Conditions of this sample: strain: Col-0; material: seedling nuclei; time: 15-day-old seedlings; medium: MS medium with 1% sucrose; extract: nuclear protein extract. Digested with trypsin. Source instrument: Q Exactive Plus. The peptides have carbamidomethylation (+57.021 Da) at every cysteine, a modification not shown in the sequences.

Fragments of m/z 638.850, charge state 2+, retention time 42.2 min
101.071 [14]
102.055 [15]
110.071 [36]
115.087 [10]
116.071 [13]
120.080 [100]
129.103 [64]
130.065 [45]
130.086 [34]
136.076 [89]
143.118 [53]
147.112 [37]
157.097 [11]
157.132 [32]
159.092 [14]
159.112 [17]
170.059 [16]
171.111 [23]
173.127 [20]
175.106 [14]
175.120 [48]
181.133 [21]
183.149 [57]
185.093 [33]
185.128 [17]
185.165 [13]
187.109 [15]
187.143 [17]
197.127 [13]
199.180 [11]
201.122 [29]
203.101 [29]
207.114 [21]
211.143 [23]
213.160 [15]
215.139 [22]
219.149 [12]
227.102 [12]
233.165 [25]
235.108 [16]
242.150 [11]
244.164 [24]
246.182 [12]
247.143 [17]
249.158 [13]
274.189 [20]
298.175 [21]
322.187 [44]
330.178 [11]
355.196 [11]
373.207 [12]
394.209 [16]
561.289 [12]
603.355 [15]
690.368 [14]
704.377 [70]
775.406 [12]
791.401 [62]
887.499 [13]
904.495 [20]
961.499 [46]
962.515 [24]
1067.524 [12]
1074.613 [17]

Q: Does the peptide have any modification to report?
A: No, none to report.

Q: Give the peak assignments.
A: 120.080 = imm. F, 175.106 = a2+, 175.120 = y1+, 185.093 = b2-H2O+, 203.101 = b2+, 298.175 = b3-H2O+, 322.187 = y2+, 355.196 = b4-H2O+, 373.207 = b4+, 704.377 = y6+, 791.401 = y7+, 904.495 = y8+, 961.499 = y9+, 1074.613 = y10+

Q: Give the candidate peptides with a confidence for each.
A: {"TTLGLSPGIDFR": "very strong, 99%"}

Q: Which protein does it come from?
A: (thale cress) hypothetical protein (AT9943_LOCUS6444, A0A7G2EBJ2), residues 483 to 494; the same sequence is also encoded elsewhere (other genes: 5).

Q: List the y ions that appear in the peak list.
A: y1, y2, y6, y7, y8, y9 and y10.

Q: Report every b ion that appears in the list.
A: b2 and b4.

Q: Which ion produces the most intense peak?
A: m/z 120.080 is assigned as imm. F, that is, the immonium ion of phenylalanine.